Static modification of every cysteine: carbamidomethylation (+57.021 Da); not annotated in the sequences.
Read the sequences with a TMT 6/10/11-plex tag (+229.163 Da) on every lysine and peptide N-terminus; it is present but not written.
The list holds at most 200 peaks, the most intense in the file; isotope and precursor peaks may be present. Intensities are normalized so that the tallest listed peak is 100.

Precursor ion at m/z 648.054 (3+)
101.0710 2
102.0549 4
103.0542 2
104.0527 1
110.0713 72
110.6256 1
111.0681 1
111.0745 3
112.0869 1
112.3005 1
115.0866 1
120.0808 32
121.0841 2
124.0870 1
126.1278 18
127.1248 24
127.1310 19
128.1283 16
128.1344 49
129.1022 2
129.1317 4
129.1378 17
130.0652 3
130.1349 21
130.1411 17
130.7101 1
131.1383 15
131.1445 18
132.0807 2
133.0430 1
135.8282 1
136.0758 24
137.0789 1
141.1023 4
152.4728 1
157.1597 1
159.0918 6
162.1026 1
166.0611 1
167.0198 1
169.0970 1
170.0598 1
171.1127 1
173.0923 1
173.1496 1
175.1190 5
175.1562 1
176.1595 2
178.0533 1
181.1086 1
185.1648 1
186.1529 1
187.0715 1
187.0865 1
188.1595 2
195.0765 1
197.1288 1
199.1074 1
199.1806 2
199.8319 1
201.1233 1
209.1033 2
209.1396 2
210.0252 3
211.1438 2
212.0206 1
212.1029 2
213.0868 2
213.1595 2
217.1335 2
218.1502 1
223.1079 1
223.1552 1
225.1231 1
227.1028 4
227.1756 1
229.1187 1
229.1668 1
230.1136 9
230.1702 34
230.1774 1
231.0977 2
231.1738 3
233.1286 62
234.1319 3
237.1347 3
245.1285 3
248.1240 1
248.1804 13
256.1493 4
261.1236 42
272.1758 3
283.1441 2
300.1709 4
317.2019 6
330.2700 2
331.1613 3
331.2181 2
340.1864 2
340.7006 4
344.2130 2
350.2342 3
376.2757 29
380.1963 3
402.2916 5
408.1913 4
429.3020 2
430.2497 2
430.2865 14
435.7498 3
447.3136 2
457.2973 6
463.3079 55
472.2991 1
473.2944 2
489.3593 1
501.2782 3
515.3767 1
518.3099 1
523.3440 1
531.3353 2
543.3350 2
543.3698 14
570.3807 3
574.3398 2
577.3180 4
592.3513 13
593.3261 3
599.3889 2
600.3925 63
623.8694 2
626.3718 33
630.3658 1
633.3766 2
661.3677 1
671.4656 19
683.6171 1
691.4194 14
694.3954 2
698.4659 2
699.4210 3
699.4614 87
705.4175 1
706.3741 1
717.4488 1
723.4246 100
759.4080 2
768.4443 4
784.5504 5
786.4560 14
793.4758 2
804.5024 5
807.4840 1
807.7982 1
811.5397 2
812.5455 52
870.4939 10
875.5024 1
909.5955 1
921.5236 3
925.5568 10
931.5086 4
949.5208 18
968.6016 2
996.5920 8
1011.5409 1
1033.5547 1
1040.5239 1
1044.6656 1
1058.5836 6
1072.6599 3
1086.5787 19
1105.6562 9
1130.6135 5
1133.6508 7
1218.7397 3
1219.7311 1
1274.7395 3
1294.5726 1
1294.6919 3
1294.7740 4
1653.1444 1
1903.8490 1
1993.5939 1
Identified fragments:
376.2757 y1
463.3079 y2
626.3718 y3
723.4246 y4
870.4939 y5
435.7498 y5 2+
1033.5547 y6
1130.6135 y7
317.2019 b1
430.2865 b2
543.3698 b3
600.3925 b4
699.4614 b5
812.5455 b6
909.5955 b7
1072.6599 b8
223.1552 y2-H2O 2+
705.4175 y4-H2O
402.2916 a2
515.3767 a3
671.4656 a5
784.5504 a6
1044.6656 a8
171.1127 internal IG
185.1648 internal VI-CO
199.1806 internal II-CO
211.1438 internal IP
213.1595 internal VI
217.1335 internal FP-CO
227.1756 internal II
233.1286 internal PY-CO
245.1285 internal FP
261.1236 internal PY
408.1913 internal PYF
120.0808 imm(F)
136.0758 imm(Y)
230.1702 intact tag
126.1278 tag reporter
127.1248 tag reporter
127.1310 tag reporter
128.1283 tag reporter
128.1344 tag reporter
129.1317 tag reporter
129.1378 tag reporter
130.1349 tag reporter
130.1411 tag reporter
131.1383 tag reporter
131.1445 tag reporter
121.0841 imm(F) M+1
137.0789 imm(Y) M+1
231.1738 intact tag M+1
234.1319 internal PY-CO M+1
Match: SIIGVIPYFPYSK
Probability correct: 0.99
Elemental formula: C90[13C]8H150N16[15N]2O22; Bonds covered: 12 of 12; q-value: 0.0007; Species: Homo sapiens

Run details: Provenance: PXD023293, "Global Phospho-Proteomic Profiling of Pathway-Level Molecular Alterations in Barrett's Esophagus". organism=Homo sapiens. Experimental condition: material: esophageal biopsy; multiplexed: Barrett's esophagus, paired adjacent normal and non-Barrett's control biopsies. Digested with trypsin. Acquired on Q Exactive HF-X. These are deconvoluted peaks, so an ion of higher charge, the precursor included, can appear at its 1+ m/z.